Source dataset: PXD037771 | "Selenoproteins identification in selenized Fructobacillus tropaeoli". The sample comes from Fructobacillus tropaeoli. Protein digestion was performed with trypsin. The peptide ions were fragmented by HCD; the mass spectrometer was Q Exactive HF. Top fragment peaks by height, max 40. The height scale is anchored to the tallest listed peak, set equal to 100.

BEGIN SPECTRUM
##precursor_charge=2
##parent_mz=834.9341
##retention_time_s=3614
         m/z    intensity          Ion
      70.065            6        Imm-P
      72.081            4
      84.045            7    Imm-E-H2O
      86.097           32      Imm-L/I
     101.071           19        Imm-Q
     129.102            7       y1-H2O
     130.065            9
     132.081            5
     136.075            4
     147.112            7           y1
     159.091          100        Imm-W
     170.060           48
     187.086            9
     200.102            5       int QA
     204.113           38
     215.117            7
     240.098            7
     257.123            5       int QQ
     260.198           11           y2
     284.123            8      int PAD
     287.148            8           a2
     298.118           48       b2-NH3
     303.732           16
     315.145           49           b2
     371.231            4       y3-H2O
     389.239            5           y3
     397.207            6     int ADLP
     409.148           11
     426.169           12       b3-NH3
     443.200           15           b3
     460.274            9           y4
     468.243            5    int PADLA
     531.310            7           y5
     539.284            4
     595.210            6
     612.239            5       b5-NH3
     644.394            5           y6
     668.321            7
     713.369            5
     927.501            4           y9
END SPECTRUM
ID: WQQADLPADLAAELK
How sure: confident, 99%
Calculated mass: 1667.8519 Da
Error: +1.1 ppm
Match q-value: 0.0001
Observed mass: 1667.854 Da
Residues whose order the peaks leave open: W1-Q2, A4-L6, P7-D9